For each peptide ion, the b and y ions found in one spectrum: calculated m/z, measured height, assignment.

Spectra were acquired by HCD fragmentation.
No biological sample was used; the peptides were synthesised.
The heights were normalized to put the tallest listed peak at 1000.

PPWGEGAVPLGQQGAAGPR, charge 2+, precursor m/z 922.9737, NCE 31
```
175.119 <9> y1;
195.113 <18> b2;
272.172 <13> y2;
329.193 <32> y3;
381.192 <94> b3;
400.230 <27> y4;
438.214 <55> b4;
526.286 <37> y11(2+);
528.289 <37> y6;
567.256 <145> b5;
624.278 <37> b6;
656.347 <18> y7;
695.315 <187> b7;
784.406 <12> y8;
794.383 <423> b8;
825.921 <16> y17(2+);
841.427 <91> y9;
874.447 <116> y18(2+);
954.512 <18> y10;
1004.520 <16> b10;
1051.564 <1000> y11;
1150.633 <110> y12;
1221.670 <42> y13;
1278.691 <119> y14;
1407.734 <17> y15;
1464.755 <43> y16
```

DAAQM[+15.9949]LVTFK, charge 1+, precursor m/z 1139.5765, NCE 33
```
147.113 <157> y1;
187.071 <150> b2;
258.108 <364> b3;
294.181 <233> y2;
386.167 <591> b4;
395.229 <700> y3;
494.297 <558> y4;
533.202 <1000> b5;
607.381 <388> y5;
646.286 <697> b6;
745.355 <242> b7;
754.417 <194> y6;
846.403 <98> b8
```

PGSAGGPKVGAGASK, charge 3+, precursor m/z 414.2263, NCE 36
```
147.113 <839> y1;
155.081 <623> b2;
234.145 <1000> y2;
242.114 <345> b3;
305.182 <146> y3;
313.151 <72> b4;
362.203 <341> y4;
370.172 <52> b5;
427.194 <266> b6;
433.241 <182> y5;
464.764 <163> y11(2+);
490.262 <960> y6;
500.283 <160> y12(2+);
543.799 <118> y13(2+);
572.309 <428> y14(2+);
589.330 <668> y7;
652.341 <71> b8;
717.425 <201> y8;
814.478 <219> y9;
871.500 <45> y10;
928.521 <126> y11
```